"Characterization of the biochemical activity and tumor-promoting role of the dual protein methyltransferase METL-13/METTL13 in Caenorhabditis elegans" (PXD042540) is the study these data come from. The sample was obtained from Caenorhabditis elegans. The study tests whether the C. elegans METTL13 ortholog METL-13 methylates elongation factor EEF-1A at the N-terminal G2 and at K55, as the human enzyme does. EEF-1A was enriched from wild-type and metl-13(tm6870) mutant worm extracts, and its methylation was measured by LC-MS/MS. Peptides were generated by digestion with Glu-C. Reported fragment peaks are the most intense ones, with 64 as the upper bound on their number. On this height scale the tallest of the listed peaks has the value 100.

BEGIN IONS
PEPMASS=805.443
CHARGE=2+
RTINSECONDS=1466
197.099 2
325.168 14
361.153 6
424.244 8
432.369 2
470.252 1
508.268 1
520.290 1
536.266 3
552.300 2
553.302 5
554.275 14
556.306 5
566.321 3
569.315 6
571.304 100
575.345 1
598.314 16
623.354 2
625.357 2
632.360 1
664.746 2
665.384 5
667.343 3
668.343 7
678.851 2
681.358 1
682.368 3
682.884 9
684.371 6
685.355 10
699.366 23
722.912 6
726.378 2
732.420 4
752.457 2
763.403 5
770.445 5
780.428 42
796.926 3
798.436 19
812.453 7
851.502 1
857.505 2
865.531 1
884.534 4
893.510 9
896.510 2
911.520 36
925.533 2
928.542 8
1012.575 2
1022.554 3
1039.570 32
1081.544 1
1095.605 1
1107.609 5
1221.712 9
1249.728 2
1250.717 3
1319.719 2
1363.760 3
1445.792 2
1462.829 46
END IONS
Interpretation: [+42.0106]-VTINQSLLQPLNVE (leaning)
Peak identities: 571.304 = y5 | 699.366 = y6 | 812.453 = y7 | 925.533 = y8 | 1012.575 = y9 | 470.252 = b4 | 598.314 = b5 | 685.355 = b6 | 798.436 = b7 | 911.520 = b8 | 1039.570 = b9 | 1249.728 = b11 | 1363.760 = b12 | 1462.829 = b13 | 553.302 = y5-H2O | 554.275 = y5-NH3 | 681.358 = y6-H2O | 667.343 = b6-H2O | 780.428 = b7-H2O | 893.510 = b8-H2O | 1022.554 = b9-NH3 | 1445.792 = b13-NH3 | 770.445 = a7 | 796.926 = p-NH3++